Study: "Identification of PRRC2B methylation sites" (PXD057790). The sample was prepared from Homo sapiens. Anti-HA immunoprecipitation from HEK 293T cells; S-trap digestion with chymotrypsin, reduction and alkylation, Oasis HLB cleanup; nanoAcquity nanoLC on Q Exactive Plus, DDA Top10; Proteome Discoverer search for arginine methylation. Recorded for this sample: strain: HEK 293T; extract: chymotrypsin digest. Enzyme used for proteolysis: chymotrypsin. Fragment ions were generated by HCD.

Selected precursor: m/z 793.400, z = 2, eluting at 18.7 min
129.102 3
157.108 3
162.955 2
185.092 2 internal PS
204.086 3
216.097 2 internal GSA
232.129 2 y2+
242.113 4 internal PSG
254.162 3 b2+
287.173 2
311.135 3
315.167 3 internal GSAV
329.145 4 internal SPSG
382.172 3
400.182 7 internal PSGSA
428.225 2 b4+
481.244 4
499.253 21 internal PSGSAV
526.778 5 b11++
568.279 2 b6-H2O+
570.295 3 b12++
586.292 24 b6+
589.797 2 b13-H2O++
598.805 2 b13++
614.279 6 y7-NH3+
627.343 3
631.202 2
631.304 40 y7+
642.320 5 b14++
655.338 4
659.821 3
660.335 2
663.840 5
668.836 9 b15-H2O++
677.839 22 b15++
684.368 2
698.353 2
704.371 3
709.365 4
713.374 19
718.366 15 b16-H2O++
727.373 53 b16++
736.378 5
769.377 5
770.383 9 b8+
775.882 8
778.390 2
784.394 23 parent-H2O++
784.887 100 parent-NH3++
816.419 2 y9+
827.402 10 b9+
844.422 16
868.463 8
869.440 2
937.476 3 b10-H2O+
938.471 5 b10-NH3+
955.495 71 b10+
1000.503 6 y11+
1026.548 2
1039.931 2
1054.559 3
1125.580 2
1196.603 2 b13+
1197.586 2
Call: RPSSASPSGKPSGSAVN
Reliability: confident
Not ruled out: none
Mods: none
Molecular formula: C64H108N22O25
Share of listed intensity explained: 79%
From protein: Protein PRRC2B (PRRC2B, Q5JSZ5)
Residues: 2158-2174
Protein's organism: Homo sapiens
Precursor neutral mass: 1584.785 Da
Order taken from the database: R1-P2, A5-S6, P7-S8